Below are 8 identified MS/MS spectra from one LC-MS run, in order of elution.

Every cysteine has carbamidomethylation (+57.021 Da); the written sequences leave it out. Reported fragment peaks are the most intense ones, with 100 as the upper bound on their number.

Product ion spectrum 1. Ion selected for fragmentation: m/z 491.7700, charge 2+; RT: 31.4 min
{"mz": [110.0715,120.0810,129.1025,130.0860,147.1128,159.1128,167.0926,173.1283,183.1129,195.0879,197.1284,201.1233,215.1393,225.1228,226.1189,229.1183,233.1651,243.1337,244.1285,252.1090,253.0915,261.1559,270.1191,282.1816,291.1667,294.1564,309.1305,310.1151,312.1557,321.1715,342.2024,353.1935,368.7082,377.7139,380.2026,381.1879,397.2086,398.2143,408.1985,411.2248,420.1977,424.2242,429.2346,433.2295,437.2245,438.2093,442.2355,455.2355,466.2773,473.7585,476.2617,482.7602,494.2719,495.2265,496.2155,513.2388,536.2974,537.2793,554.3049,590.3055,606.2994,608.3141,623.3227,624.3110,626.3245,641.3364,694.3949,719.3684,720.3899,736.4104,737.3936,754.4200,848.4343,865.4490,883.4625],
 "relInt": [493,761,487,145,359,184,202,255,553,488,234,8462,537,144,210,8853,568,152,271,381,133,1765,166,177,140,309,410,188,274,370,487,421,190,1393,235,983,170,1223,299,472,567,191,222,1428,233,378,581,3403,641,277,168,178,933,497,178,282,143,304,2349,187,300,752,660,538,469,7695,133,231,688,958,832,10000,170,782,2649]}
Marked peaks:
147.1128 y1 +K
261.1559 y2 +N
398.2143 y3 +H
455.2355 y4 +G
554.3049 y5 +V
641.3364 y6 +S
321.1715 y6++
754.4200 y7 +L
377.7139 y7++
883.4625 y8 +E
442.2355 y8++
229.1183 b2 +VE
342.2024 b3 +L
429.2346 b4 +S
129.1025 y1-H2O
130.0860 y1-NH3
244.1285 y2-NH3
380.2026 y3-H2O
381.1879 y3-NH3
437.2245 y4-H2O
438.2093 y4-NH3
537.2793 y5-NH3
623.3227 y6-H2O
624.3110 y6-NH3
736.4104 y7-H2O
737.3936 y7-NH3
368.7082 y7-H2O++
865.4490 y8-H2O
433.2295 y8-H2O++
411.2248 b4-H2O
201.1233 a2
482.7602 p-H2O++
167.0926 int GH-CO
195.0879 int GH
215.1393 int EL-CO
225.1228 int EL-H2O
243.1337 int EL
252.1090 int HN
294.1564 int VGH
309.1305 int GHN
408.1985 int VGHN
110.0715 H immonium
Candidates:
1. VELSVGHNK (very strong)

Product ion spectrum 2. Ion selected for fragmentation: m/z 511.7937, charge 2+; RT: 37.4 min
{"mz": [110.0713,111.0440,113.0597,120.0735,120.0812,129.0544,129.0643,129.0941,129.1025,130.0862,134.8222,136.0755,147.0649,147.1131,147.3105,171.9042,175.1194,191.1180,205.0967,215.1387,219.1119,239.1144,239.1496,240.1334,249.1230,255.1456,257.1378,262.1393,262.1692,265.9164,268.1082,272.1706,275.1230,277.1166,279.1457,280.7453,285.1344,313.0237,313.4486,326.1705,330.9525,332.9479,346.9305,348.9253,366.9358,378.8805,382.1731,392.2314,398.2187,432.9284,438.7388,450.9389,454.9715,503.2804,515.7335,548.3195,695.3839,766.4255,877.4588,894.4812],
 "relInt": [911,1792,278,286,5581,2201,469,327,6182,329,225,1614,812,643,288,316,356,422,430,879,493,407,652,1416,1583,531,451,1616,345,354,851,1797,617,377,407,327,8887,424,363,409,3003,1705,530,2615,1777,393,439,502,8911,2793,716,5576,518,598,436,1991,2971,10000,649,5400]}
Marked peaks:
175.1194 y1 +R
272.1706 y2 +P
548.3195 y4 +YI
695.3839 y5 +F
766.4255 y6 +A
894.4812 y7 +Q
255.1456 y2-NH3
877.4588 y7-NH3
239.1496 b2-H2O
240.1334 b2-NH3
503.2804 p-NH3++
382.1731 int AFY
120.0812 F immonium
136.0755 Y immonium
Candidates:
1. KQAFYIPR (very strong)

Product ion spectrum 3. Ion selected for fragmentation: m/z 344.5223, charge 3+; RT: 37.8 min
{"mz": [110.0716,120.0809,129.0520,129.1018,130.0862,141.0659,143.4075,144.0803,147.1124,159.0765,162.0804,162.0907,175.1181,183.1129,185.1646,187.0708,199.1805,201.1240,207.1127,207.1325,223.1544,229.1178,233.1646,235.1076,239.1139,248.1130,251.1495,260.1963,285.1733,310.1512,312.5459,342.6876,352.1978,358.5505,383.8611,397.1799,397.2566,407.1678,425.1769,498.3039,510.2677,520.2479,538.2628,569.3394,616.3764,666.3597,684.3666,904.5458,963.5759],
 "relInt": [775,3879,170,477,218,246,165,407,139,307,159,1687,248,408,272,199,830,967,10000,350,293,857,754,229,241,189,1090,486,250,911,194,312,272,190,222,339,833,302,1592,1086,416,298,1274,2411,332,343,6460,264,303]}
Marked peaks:
147.1124 y1 +K
260.1963 y2 +L
397.2566 y3 +H
498.3039 y4 +T
569.3394 y5 +A
285.1733 y5++
684.3666 y6 +N(deam)
342.6876 y6++
235.1076 b2 +SF
129.1018 y1-H2O
130.0862 y1-NH3
666.3597 y6-H2O
207.1127 a2
159.0765 int N(deam)A-CO
187.0708 int N(deam)A
201.1240 int IN(deam)-CO
223.1544 int HL-CO
229.1178 int IN(deam)
239.1139 int TH
251.1495 int HL
310.1512 int ATH
352.1978 int THL
425.1769 int N(deam)ATH
110.0716 H immonium
120.0809 F immonium
Candidates:
1. SFIN(deam)ATHLK (very strong)

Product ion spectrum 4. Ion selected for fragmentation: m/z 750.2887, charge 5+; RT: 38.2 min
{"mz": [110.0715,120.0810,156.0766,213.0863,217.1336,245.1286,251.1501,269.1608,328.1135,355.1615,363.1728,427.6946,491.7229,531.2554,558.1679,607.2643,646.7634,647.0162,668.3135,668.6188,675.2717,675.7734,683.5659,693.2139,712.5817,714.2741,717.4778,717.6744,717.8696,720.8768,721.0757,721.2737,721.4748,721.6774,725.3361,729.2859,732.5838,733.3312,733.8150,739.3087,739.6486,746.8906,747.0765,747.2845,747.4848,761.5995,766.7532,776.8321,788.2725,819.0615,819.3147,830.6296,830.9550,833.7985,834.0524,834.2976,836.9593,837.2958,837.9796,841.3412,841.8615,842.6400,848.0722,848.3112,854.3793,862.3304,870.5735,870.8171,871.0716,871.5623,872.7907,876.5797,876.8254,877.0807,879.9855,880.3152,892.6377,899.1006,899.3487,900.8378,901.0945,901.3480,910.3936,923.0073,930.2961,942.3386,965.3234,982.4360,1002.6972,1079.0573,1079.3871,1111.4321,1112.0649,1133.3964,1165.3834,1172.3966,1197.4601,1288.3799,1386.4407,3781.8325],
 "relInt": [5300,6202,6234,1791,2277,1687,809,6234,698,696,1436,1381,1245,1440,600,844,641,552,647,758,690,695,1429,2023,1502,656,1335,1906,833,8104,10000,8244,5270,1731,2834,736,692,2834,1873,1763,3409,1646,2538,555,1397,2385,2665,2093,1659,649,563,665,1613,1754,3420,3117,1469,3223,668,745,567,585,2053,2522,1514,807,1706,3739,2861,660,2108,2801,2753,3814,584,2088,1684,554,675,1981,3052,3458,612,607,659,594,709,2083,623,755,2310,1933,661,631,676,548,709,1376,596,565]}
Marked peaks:
156.0766 y1 +H
269.1608 y2 +L
531.2554 y4 +FD
668.3135 y5 +H
725.3361 y6 +G
363.1728 y6++
854.3793 y7 +E
427.6946 y7++
982.4360 y9 +GA
491.7229 y9++
776.8321 y14++
668.6188 y18+++
739.3087 y20+++ +PD
720.8768 y32^5
245.1286 b2 +FP
1165.3834 b10
766.7532 b13++ +HDD
872.7907 b15++ +PD
965.3234 b17++ +NA
732.5838 b19+++ +HE
761.5995 b20+++ +S
836.9593 b22+++ +PE
251.1501 y2-H2O
1133.3964 b20-NH3++
217.1336 a2
746.8906 p-NH3^5
328.1135 int PDD
355.1615 int PEQ
558.1679 int PDDDD
110.0715 H immonium
120.0810 F immonium
721.0757 y32^5 isotope
721.2737 y32^5 2nd isotope
721.4748 y32^5 3rd isotope
739.6486 y20+++ isotope
837.2958 b22+++ isotope
Candidates:
1. FPDDDDESEDHDDPDNAHESPEQEGAEGHFDLH (very strong)

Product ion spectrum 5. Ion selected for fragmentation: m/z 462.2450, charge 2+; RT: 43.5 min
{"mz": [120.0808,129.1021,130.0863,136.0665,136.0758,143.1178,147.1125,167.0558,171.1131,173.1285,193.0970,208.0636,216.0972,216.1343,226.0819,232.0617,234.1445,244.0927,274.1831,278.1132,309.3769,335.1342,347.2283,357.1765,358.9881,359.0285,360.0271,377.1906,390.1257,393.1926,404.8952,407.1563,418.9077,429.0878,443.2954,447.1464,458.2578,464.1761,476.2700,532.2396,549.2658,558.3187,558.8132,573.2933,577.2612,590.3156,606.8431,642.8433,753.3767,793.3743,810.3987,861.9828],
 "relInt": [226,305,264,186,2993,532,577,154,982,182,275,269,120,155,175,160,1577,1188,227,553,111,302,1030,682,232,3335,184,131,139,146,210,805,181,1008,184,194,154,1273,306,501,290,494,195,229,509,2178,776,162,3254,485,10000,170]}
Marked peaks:
147.1125 y1 +K
234.1445 y2 +S
347.2283 y3 +I
476.2700 y4 +E
590.3156 y5 +N
753.3767 y6 +Y
377.1906 y6++
810.3987 y7 +G
171.1131 b2 +LG
577.2612 b5 +YNE
129.1021 y1-H2O
130.0863 y1-NH3
216.1343 y2-H2O
458.2578 y4-H2O
793.3743 y7-NH3
143.1178 a2
549.2658 a5
216.0972 int NE-CO
226.0819 int NE-H2O
244.0927 int NE
278.1132 int YN
335.1342 int GYN
357.1765 int NEI
407.1563 int YNE
464.1761 int GYNE
136.0758 Y immonium
Candidates:
1. LGYNEISK (very strong)

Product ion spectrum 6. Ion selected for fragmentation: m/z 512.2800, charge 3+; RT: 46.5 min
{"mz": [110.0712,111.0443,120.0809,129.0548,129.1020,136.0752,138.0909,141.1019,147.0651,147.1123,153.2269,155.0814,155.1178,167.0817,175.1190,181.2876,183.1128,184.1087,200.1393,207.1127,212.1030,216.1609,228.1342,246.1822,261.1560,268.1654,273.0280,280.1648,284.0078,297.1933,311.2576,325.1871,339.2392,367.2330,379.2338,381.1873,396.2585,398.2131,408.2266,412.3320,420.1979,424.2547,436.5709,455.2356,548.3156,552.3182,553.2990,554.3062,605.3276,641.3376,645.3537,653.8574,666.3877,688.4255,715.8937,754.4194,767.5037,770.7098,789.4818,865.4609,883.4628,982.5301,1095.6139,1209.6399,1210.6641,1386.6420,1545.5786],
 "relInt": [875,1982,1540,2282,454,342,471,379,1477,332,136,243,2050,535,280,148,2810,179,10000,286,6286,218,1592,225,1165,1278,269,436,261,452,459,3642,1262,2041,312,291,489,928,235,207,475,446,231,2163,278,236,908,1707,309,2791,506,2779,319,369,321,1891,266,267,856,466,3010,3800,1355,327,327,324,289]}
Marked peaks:
147.1123 y1 +K
261.1560 y2 +N
398.2131 y3 +H
455.2356 y4 +G
554.3062 y5 +V
641.3376 y6 +S
754.4194 y7 +L
883.4628 y8 +E
982.5301 y9 +V
1095.6139 y10 +I
548.3156 y10++
1209.6399 y11 +N
605.3276 y11++
653.8574 y12++ +P
553.2990 b5
129.1020 y1-H2O
381.1873 y3-NH3
865.4609 y8-H2O
645.3537 y12-NH3++
325.1871 int LPN
424.2547 int PNIV
110.0712 H immonium
Candidates:
1. N(deam)LPNIVELSVGHNK (strong)
2. NLPNIVELSVGHNK as its M+1 isotope (very weak)

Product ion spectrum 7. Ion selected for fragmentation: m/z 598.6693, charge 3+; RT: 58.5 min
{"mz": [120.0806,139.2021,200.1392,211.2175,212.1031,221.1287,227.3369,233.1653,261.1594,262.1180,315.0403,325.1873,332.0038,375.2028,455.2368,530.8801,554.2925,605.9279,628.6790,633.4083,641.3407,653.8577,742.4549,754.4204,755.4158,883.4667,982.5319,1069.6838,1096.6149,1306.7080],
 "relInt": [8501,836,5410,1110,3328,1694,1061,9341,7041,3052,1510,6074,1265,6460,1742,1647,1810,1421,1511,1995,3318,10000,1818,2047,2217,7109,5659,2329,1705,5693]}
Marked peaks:
455.2368 y4
641.3407 y6 +SV
754.4204 y7 +L
883.4667 y8 +E
982.5319 y9 +V
1306.7080 y12 +PNI
653.8577 y12++
261.1594 b2 +IF
375.2028 b3 +N
233.1653 a2
212.1031 int PN
262.1180 int FN
325.1873 int NLP
120.0806 F immonium
Candidates:
1. IFNLPNIVELSVGHNK (very strong)

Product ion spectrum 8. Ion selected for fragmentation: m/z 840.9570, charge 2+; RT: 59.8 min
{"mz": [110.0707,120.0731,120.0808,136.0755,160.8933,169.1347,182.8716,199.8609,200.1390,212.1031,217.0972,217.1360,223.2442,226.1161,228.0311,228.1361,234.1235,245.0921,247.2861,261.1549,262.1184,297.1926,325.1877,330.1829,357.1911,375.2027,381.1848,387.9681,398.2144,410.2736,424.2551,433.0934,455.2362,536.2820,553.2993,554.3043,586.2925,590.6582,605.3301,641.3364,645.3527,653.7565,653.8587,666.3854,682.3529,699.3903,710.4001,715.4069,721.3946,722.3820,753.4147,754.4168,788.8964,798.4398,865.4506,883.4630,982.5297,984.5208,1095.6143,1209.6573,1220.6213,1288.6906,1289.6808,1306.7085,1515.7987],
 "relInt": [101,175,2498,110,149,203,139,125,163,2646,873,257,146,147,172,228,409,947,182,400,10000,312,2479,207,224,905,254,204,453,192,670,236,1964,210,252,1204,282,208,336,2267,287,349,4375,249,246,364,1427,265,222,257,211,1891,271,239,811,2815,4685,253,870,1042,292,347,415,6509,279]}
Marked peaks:
261.1549 y2 +NK
398.2144 y3 +H
455.2362 y4 +G
554.3043 y5 +V
641.3364 y6 +S
754.4168 y7 +L
883.4630 y8 +E
982.5297 y9 +V
1095.6143 y10 +I
1209.6573 y11 +N
605.3301 y11++
1306.7085 y12 +P
653.8587 y12++
710.4001 y13++ +L
262.1184 b2 +FN
375.2027 b3 +L
586.2925 b5 +PN
381.1848 y3-NH3
865.4506 y8-H2O
1288.6906 y12-H2O
1289.6808 y12-NH3
245.0921 b2-NH3
357.1911 b3-H2O
682.3529 b6-NH3
234.1235 a2
200.1390 int NL-CO
212.1031 int PN
228.1361 int NL
325.1877 int NLP
424.2551 int PNIV
553.2993 int PNIVE
666.3854 int PNIVEL
110.0707 H immonium
120.0808 F immonium
Candidates:
1. FNLPNIVELSVGHNK (very strong)

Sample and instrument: This one is from Homo sapiens. Ion dissociation was performed by HCD.